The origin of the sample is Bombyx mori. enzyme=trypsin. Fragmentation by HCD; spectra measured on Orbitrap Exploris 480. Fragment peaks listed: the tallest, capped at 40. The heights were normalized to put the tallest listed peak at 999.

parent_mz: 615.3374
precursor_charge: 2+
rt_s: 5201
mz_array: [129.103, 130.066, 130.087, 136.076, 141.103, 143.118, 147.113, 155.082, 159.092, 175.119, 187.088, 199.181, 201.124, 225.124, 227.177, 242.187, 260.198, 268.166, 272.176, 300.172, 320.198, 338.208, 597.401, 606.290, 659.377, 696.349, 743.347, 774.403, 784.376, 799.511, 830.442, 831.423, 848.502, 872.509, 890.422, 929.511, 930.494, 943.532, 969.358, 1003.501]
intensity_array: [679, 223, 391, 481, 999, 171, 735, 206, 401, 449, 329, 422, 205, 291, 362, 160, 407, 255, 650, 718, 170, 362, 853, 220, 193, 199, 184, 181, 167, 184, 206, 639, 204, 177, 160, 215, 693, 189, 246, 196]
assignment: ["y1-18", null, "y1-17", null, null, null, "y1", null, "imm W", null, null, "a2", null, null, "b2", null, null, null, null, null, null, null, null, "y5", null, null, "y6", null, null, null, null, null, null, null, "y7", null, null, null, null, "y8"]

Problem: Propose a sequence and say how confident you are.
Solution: ILLFHWSEGK, very high, 99%